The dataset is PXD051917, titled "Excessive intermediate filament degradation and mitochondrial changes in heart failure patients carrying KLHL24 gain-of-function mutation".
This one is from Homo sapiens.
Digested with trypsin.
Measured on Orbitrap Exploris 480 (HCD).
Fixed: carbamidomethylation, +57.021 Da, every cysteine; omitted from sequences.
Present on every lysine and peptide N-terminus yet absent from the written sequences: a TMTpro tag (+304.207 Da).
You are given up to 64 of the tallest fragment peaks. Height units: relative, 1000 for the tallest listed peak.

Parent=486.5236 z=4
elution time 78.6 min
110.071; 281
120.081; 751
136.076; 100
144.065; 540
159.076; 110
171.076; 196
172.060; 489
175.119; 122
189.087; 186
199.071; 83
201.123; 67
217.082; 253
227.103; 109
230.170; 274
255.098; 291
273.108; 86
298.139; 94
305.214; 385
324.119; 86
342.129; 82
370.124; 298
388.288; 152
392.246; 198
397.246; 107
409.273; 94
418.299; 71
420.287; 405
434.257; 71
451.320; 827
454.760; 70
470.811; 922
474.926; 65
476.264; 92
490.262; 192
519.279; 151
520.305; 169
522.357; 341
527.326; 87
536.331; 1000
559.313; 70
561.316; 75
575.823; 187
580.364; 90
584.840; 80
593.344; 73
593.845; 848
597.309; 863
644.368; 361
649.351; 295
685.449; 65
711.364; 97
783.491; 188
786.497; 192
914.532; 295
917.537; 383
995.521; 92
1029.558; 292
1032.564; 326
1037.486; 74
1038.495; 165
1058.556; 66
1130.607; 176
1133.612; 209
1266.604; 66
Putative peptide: YRPEEVDIDAK
Certainty: highly likely, 90%
Calculated monoisotopic mass: 1942.0657 Da
Precursor mass error: -0.2 ppm
Share of listed intensity explained: 18%
Backbone bonds with an ion: 4 of 10
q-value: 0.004
Source protein: Pleckstrin homology domain-containing family A member 5 (PLEKHA5, Q9HAU0)
Position in protein: 628-638
Organism: Homo sapiens
Neutral mass: 1942.065 Da
Order not shown by the fragments: Y1-E5, V6-D7, I8-D9
Ion assignments: b7^2 at 597.309, y1 at 451.320, cleaved tag at 305.214, y2 at 522.357, b5^2 at 490.262, immonium Y at 136.076, b9^2 at 711.364